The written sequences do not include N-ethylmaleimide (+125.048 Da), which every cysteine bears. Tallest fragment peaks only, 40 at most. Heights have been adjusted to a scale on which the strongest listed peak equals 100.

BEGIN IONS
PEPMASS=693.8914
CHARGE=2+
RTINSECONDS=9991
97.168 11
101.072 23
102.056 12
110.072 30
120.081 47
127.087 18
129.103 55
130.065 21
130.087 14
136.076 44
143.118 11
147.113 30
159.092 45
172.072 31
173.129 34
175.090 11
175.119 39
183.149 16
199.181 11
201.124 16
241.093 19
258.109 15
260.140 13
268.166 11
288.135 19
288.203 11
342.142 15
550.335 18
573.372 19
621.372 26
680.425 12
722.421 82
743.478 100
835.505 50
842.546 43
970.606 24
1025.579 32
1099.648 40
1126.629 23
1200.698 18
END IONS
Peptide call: WTEQVGLTLIAR - 98%
Calculated monoisotopic mass: 1385.7667 Da
Error: +1.1 ppm
Precursor neutral mass: 1385.768 Da
Peak annotations: 101.072 = Q immonium, 102.056 = E immonium, 159.092 = W immonium, 175.119 = y1, 260.140 = a2, 288.135 = b2, 573.372 = y5, 743.478 = y7, 842.546 = y8, 970.606 = y9, 1099.648 = y10, 1200.698 = y11

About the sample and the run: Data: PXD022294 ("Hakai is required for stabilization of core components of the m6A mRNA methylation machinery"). This sample is of Drosophila melanogaster origin. Conditions of this sample: strain: S2R+; material: cells; genotype: control knockdown (lacZ dsRNA). Cleaved with trypsin. Spectra were recorded on Q Exactive Plus using HCD fragmentation.